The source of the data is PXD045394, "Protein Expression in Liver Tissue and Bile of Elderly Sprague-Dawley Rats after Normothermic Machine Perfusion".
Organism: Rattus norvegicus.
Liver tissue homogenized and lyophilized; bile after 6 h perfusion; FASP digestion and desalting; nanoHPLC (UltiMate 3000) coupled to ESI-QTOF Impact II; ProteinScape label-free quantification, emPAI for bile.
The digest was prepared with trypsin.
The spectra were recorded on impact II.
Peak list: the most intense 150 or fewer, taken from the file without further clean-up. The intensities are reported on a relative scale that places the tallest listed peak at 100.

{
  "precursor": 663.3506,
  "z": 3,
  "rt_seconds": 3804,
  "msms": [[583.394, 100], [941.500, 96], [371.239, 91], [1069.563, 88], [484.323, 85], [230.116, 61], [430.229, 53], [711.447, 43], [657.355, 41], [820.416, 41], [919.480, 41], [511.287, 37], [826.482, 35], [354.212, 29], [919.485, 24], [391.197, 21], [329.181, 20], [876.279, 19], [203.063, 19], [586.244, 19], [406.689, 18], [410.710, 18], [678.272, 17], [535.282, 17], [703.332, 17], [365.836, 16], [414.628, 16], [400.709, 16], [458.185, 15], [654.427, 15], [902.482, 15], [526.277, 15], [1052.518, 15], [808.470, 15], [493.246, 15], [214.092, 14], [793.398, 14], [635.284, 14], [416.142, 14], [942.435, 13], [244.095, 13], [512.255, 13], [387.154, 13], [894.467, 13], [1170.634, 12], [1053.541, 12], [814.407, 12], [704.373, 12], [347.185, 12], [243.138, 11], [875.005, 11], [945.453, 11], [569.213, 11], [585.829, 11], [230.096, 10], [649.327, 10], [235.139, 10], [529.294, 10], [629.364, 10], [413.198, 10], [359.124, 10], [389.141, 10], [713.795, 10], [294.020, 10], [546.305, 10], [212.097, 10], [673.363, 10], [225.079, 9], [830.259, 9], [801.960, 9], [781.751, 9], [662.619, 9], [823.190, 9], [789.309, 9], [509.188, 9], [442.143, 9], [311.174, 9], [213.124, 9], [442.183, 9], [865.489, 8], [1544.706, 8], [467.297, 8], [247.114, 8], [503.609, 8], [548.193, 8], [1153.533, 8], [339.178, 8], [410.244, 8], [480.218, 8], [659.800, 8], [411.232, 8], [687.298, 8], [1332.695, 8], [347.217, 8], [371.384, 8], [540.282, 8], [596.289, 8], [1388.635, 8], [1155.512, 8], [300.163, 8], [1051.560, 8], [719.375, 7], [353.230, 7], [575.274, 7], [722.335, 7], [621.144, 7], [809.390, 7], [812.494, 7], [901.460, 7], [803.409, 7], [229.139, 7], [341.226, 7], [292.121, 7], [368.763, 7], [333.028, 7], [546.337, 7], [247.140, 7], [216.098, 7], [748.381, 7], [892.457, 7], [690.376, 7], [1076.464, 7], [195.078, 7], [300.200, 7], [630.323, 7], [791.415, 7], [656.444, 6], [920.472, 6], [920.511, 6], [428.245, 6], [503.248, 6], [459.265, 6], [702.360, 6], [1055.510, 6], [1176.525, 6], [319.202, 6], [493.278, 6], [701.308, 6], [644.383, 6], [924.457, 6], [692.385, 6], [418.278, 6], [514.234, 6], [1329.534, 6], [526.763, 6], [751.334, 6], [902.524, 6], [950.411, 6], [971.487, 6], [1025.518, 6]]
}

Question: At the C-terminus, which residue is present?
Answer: R, that is, arginine.

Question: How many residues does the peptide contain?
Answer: The peptide has 18 residues.

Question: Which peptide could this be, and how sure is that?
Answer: TQVTVQYVQDN(deam)GAVIPVR, confident

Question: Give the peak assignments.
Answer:
- y3, 371.239
- y4, 484.323
- y5, 583.394
- y6, 654.427
- y7, 711.447
- y8, 826.482
- y9, 941.500
- y10, 1069.563
- y10(2+), 535.282
- b2, 230.116
- b3, 329.181
- b4, 430.229
- b5, 529.294
- b6, 657.355
- b7, 820.416
- b8, 919.485
- y3-18, 353.230
- y3-17, 354.212
- y4-17, 467.297
- y6-17(2+), 319.202
- y10-18, 1051.560
- y10-18(2+), 526.277
- y10-17(2+), 526.763
- b3-18, 311.174
- b4-17, 413.198
- b5-18, 511.287
- b13-17, 1388.635
- a6, 629.364
- int VQY, 391.197
- int QDN(deam)G, 416.142
- int VQDN(deam), 458.185

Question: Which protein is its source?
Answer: S-adenosylmethionine synthase isoform type-1 (Mat1a, P13444), residues 183 to 200.

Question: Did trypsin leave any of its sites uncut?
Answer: Missed cleavages: none.

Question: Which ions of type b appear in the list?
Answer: b2, b3, b4, b5, b6, b7 and b8.

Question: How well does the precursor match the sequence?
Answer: That is an error of -3.8 ppm, since the calculated m/z is 663.3531.